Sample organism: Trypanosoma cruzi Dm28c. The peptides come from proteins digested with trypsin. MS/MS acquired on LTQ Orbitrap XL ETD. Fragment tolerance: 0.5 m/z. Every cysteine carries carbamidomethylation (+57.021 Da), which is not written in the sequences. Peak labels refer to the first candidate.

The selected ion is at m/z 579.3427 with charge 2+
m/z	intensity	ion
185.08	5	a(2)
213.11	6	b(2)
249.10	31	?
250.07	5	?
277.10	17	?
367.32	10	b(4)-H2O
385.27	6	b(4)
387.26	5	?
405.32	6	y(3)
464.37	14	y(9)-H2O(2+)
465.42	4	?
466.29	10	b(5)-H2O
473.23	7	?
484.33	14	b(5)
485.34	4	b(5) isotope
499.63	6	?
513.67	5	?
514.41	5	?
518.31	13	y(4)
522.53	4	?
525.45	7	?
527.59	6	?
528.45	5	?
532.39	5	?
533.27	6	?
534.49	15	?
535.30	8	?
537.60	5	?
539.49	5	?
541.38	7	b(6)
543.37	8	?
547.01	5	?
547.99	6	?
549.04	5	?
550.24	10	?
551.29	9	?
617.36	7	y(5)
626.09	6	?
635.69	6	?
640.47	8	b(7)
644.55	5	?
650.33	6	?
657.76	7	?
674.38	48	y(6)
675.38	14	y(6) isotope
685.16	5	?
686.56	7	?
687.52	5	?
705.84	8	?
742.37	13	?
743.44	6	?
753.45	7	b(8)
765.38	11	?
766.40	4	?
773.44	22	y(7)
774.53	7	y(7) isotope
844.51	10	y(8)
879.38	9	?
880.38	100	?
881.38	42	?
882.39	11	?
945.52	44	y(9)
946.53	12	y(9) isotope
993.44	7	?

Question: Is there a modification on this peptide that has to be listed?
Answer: No, none to report.

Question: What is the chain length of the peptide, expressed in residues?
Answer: Number of residues: 11.

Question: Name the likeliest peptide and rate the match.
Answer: LVTAVGVIEEK
Chance of being right: 99%

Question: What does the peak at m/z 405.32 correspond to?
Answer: That peak, m/z 405.32, is y(3): the last 3 residues (EEK), charge 1+.